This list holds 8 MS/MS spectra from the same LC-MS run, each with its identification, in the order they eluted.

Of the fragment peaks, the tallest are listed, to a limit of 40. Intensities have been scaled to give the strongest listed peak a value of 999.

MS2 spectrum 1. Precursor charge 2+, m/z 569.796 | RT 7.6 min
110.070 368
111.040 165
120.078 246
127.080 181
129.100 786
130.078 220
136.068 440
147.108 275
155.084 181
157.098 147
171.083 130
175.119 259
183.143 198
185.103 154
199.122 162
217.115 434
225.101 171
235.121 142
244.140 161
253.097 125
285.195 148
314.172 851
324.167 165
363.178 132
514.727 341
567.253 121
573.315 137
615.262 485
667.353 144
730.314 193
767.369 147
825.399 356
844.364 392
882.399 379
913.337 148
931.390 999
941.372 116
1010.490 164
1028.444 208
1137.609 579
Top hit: KKDADTWFK, 90%
Calculated monoisotopic mass: 1137.5819 Da | Bonds covered: 3 of 8 | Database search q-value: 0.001
Fragment matches: 882.399 y7, 120.078 imm F, 1010.490 y8, 767.369 y6

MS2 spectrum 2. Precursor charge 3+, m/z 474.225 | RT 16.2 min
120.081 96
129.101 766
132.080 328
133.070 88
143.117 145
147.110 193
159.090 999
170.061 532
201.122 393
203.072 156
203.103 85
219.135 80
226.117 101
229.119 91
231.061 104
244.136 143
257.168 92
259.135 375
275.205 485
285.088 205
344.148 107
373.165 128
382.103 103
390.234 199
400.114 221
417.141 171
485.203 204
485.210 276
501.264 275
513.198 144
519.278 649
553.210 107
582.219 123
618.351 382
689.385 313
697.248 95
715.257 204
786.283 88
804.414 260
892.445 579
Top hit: WDDISDAVEDKK, 99%
Calculated monoisotopic mass: 1419.6518 Da | Bonds covered: 8 of 11 | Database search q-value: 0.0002
Fragment matches: 159.090 imm W, 129.101 y1-H2O, 519.278 y4, 275.205 y2, 618.351 y5, 689.385 y6, 501.264 y4-H2O, 804.414 y7, 390.234 y3, 147.110 y1, 417.141 b3, 344.148 internal DDI

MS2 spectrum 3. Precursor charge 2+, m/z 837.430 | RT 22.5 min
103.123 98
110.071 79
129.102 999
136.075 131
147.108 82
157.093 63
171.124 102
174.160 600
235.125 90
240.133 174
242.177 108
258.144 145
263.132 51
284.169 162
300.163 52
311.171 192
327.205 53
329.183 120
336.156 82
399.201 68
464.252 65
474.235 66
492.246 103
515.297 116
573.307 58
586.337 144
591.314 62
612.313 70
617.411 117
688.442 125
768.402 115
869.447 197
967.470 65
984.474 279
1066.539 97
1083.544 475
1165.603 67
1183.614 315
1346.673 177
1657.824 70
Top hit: GVTAYVVDTGVNVDHK, 99%
Calculated monoisotopic mass: 1672.8420 Da | Bonds covered: 10 of 15 | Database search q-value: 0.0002
Fragment matches: 129.102 a2, 1083.544 y10, 984.474 y9, 869.447 y8, 311.171 b4-H2O, 240.133 b3-H2O, 284.169 y2, 258.144 b3, 136.075 imm Y, 329.183 b4, 768.402 y7, 492.246 b5, 336.156 internal TAY, 110.071 imm H, 612.313 y5, 399.201 y3, 474.235 b5-H2O, 464.252 a5, 591.314 b6, 573.307 b6-H2O

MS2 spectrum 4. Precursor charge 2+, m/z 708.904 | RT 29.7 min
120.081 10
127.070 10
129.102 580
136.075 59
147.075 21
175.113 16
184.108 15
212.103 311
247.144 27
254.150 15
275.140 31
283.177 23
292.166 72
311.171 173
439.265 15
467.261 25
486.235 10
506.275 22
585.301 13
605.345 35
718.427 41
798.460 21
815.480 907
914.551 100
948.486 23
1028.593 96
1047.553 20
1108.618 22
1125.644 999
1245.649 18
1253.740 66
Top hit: YKPNVPIVMVTR, 99%
Calculated monoisotopic mass: 1415.7959 Da | Bonds covered: 8 of 11 | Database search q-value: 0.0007
Fragment matches: 1125.644 y10, 815.480 y7, 212.103 internal PN, 311.171 internal PNV, 914.551 y8, 1028.593 y9, 292.166 b2, 1253.740 y11, 136.075 imm Y, 718.427 y6, 605.345 y5, 275.140 b2-NH3, 506.275 y4, 1108.618 y10-NH3, 798.460 y7-NH3, 439.265 internal KPNV, 184.108 internal PN-CO, 585.301 b5-NH3, 486.235 b4-NH3

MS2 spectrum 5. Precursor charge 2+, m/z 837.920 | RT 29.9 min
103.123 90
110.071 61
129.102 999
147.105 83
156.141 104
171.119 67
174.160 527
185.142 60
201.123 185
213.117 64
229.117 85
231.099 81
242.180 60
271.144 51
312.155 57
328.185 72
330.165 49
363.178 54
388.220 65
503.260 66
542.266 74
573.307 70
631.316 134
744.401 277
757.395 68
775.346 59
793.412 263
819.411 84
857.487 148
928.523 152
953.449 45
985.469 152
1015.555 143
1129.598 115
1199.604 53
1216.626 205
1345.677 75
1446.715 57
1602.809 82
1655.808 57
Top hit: DITESNSAIIQDVNR, 99%
Calculated monoisotopic mass: 1673.8220 Da | Bonds covered: 10 of 14 | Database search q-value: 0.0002
Fragment matches: 744.401 y6, 1216.626 y11, 201.123 a2, 928.523 y8, 857.487 y7, 1015.555 y9, 631.316 y5, 1129.598 y10, 229.117 b2, 1345.677 y12, 503.260 y4, 312.155 b3-H2O, 1446.715 y13, 1199.604 y11-NH3, 330.165 b3

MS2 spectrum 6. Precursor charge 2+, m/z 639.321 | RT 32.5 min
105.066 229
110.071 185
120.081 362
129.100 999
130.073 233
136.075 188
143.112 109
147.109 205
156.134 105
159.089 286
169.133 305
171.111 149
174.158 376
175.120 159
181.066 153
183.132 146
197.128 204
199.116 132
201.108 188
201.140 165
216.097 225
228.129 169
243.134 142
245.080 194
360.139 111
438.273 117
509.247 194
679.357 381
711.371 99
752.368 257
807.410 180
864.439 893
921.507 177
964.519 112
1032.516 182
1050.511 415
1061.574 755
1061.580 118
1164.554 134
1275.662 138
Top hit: INWGQGIGNYR, 99%
Calculated monoisotopic mass: 1276.6313 Da | Bonds covered: 7 of 10 | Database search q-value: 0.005
Fragment matches: 864.439 y8, 1050.511 y9, 679.357 y6, 159.089 imm W, 752.368 b7-NH3, 509.247 y4, 136.075 imm Y, 807.410 y7, 175.120 y1, 1164.554 y10

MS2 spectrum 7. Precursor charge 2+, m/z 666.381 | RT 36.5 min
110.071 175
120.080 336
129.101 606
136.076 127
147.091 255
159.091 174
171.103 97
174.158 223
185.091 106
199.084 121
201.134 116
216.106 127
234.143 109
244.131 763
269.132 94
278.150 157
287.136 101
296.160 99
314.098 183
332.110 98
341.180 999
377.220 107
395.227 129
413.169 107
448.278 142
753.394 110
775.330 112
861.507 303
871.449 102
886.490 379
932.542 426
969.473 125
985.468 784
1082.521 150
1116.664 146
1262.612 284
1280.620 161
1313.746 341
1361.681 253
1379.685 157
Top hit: QSALASNVLTLSK, 90%
Calculated monoisotopic mass: 1330.7456 Da | Bonds covered: 6 of 12 | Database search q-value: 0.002
Fragment matches: 932.542 y9, 861.507 y8, 1116.664 y11, 448.278 y4, 753.394 b8-H2O, 234.143 y2, 287.136 b3

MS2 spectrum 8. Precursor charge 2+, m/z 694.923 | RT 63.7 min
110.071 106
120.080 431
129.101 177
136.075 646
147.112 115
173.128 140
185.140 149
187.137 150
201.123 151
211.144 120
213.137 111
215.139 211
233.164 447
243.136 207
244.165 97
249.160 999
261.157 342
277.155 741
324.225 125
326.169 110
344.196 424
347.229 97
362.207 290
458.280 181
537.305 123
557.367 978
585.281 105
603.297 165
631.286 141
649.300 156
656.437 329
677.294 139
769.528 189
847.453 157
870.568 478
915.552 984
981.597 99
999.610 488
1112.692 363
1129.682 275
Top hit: IYIETIVPLISK, 99%
Calculated monoisotopic mass: 1387.8327 Da | Bonds covered: 8 of 11 | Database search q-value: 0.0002
Fragment matches: 249.160 a2, 557.367 y5, 277.155 b2, 136.075 imm Y, 999.610 y9, 870.568 y8, 1112.692 y10, 656.437 y6, 215.139 internal TI, 243.136 internal IE, 769.528 y7, 129.101 y1-H2O, 201.123 internal IS, 173.128 internal IS-CO, 211.144 internal PL, 147.112 y1, 981.597 y9-H2O, 347.229 y3

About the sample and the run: Protease used: trypsin.